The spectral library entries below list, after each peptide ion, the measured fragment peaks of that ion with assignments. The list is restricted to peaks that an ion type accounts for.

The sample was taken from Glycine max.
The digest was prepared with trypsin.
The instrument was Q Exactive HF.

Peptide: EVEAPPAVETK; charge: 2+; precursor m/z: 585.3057
84.04,0.27 [imm E-H2O];
84.08,0.22 [imm K-NH3];
102.06,0.57 [a1];
129.10,0.27 [y1-H2O];
130.09,0.11 [y1-NH3];
141.10,0.10 [internal AP-CO];
147.11,0.20 [y1];
169.10,0.12 [internal AP];
173.09,0.12 [internal EA-CO];
183.08,0.10 [internal EA-H2O];
201.09,0.26 [internal EA];
201.12,0.98 [a2];
211.11,0.48 [b2-H2O];
229.12,0.28 [b2];
248.16,0.11 [y2];
340.15,0.37 [b3-H2O];
358.16,0.10 [b3];
371.21,0.22 [y7^2];
397.21,0.09 [internal VEAP];
494.26,0.16 [internal PPAVE];
644.36,0.27 [y6];
723.40,0.09 [y7-H2O];
741.41,1.00 [y7];
812.44,0.09 [y8];
941.49,0.09 [y9]
Certainty: 0.99

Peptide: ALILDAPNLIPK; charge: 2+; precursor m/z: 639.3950
129.10,0.75 [y1-H2O];
130.09,0.13 [y1-NH3];
147.11,0.31 [y1];
157.13,0.79 [a2];
185.13,1.00 [b2];
244.17,0.61 [y2];
298.21,0.41 [b3];
325.19,0.49 [internal PNL];
342.20,0.13 [internal ILD];
396.22,0.12 [internal APNL];
438.27,0.19 [internal PNLI];
681.43,0.20 [y6];
752.46,0.16 [y7];
867.49,0.26 [y8];
980.58,0.17 [y9]
Certainty: 0.99